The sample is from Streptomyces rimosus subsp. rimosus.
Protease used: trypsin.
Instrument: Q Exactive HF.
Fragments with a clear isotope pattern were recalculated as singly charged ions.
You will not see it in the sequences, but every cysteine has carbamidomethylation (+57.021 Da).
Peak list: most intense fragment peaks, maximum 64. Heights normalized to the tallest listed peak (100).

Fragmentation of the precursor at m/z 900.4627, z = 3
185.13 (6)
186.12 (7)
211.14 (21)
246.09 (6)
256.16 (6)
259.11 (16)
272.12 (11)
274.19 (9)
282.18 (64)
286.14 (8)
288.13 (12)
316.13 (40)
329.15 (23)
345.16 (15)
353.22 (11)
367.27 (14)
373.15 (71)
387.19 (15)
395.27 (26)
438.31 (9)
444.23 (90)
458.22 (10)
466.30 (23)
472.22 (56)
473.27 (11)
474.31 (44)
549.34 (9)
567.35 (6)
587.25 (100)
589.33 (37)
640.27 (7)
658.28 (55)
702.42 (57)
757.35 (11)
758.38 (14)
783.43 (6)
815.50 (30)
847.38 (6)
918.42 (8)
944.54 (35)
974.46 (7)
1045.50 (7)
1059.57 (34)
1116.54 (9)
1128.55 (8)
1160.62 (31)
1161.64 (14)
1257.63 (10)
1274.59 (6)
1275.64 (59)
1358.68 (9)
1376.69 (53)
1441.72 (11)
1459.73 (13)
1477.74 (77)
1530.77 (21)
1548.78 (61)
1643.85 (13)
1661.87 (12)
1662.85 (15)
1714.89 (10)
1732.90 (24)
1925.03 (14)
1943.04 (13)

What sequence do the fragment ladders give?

Converting the precursor at m/z 900.4627 (3+) to neutral mass gives 2698.366 Da.

y series (read from the C-terminus; start 19.018, water plus a proton):
y2 274.19: +255.17 = maybe R + V; order not shown
y4 474.31: +200.12 = maybe L/I + S, or T + V; order not shown
y5 589.33: +115.02 = D
y6 702.42: +113.09 = L/I
y7 815.50: +113.08 = L/I
y8 944.54: +129.04 = E
y9 1059.57: +115.03 = D
y10 1160.62: +101.05 = T
y11 1275.64: +115.02 = D
y12 1376.69: +101.05 = T
y13 1477.74: +101.05 = T
y14 1548.78: +71.04 = A
y15 1661.87: +113.09 = L/I
y16 1732.90: +71.03 = A
y18 1943.04: +210.14 = maybe L/I + P; order not shown
Interval from the last y ion to the full peptide (MH+): 756.33 = an unassigned stretch

b ions: N-terminus first, starting mass one proton (1.007):
b2 259.11: +258.10 = a gap consistent with E + E
b3 316.13: +57.02 = G
b4 373.15: +57.02 = G
b5 472.22: +99.07 = V
b6 587.25: +115.03 = D
b7 658.28: +71.03 = A
b8 757.35: +99.07 = V

Result: <gap 258.10>GGVDAV<gap 210.14>ALATTDTDELLD<gap 200.12><gap 255.17>, incomplete where a mass is shown. L is written for L/I.

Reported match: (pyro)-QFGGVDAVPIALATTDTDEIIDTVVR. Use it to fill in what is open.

258.10 Da is (pyro)-QF, whose residues add up to 258.100.
210.14 Da is PI, whose residues add up to 210.137.
200.12 Da is TV, whose residues add up to 200.116.
255.17 Da is VR, whose residues add up to 255.170.
The peptide's calculated mass is 2698.370 Da.

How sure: secure, 99%
Peaks accounted for: 185.13 (internal IA), 211.14 (internal PI), 259.11 (b2), 272.12 (internal GVD), 274.19 (y2), 282.18 (internal PIA), 286.14 (internal VDA), 288.13 (a3), 316.13 (b3), 329.15 (internal GGVD), 345.16 (a4), 373.15 (b4), 395.27 (internal PIAL), 444.23 (a5), 466.30 (internal PIALA), 472.22 (b5), 474.31 (y4), 567.35 (internal PIALAT), 587.25 (b6), 589.33 (y5), 640.27 (b7-18), 658.28 (b7), 702.42 (y6), 757.35 (b8), 815.50 (y7), 944.54 (y8), 1059.57 (y9), 1160.62 (y10), 1257.63 (y11-18), 1275.64 (y11), 1358.68 (y12-18), 1376.69 (y12), 1459.73 (y13-18), 1477.74 (y13), 1530.77 (y14-18), 1548.78 (y14), 1643.85 (y15-18), 1661.87 (y15), 1714.89 (y16-18), 1732.90 (y16), 1925.03 (y18-18), 1943.04 (y18)